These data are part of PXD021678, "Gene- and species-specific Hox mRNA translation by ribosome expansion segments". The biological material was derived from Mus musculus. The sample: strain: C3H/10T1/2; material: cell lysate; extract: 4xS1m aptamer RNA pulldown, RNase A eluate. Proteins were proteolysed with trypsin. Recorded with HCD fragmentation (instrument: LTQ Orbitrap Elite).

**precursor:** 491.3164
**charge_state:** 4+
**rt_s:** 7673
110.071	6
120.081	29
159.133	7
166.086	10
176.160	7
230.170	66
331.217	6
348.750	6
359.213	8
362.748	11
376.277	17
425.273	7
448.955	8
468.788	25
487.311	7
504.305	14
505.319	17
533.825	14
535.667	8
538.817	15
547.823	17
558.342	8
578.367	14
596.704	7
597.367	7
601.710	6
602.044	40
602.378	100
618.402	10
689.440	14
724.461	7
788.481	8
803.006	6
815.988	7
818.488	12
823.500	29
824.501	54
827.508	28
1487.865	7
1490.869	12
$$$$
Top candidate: [+229.1629]-EK[+229.1629]AK[+229.1629]EALEK[+229.1629] (0.99)
Mods: a TMT 6/10/11-plex tag on the N-terminus, a TMT 6/10/11-plex tag on K2, a TMT 6/10/11-plex tag on K4 and a TMT 6/10/11-plex tag on K9
Monoisotopic mass: 1961.2333 Da
Cleavages seen: 6 of 8
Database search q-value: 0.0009
Neutral mass: 1961.236 Da
Residues whose order the peaks leave open: K2-K4
Explained peaks: 230.170 cleaved tag, 331.217 a_1, 359.213 b_1, 376.277 y_1, 425.273 b_5+++, 448.955 b_6+++, 487.311 y_2-H2O, 505.319 y_2, 618.402 y_3, 689.440 y_4, 818.488 y_5